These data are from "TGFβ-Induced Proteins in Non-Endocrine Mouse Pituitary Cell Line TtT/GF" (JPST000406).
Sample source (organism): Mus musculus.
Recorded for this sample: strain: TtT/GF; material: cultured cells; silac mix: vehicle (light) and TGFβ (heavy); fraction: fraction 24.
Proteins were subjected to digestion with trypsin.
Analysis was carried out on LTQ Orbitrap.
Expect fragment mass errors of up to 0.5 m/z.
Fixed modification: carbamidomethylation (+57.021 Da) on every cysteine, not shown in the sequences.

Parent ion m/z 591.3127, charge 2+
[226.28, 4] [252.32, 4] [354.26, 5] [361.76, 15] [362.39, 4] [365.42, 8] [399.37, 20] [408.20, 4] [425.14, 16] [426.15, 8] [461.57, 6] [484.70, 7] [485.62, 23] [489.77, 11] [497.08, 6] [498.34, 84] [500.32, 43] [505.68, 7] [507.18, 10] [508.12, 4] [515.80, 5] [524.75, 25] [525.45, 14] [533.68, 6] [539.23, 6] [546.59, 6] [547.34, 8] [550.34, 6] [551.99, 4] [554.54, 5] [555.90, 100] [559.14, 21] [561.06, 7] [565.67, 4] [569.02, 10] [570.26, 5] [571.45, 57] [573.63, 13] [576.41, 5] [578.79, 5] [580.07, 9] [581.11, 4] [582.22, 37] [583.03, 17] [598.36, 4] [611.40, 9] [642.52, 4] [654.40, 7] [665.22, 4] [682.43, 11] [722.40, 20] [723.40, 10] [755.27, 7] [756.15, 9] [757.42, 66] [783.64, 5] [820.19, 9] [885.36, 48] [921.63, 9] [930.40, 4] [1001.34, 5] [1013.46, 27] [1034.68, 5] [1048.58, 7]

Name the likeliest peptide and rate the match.
APQQWATFAR[Label:13C(6)]
Reliability: 99%
Alternative assignments: none

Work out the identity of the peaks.
252.32 is y2, 399.37 is y3, 500.32 is y4, 571.45 is y5, 757.42 is y6, 885.36 is y7, 1013.46 is y8, 507.18 is y8^2, 555.90 is y9^2, 425.14 is b4, 611.40 is b5, 682.43 is b6, 930.40 is b8, 1001.34 is b9, 498.34 is y8-H2O^2, 408.20 is b4-NH3, 665.22 is b6-NH3, 654.40 is a6, 582.22 is p-H2O^2

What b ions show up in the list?
b4, b5, b6, b8 and b9.

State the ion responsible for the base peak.
m/z 555.90, ion y9^2, the last 9 residues (PQQWATFAR), charge 2+.

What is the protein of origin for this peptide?
Large ribosomal subunit protein uL13m (Mrpl13, Q9D1P0), residues 7 to 16.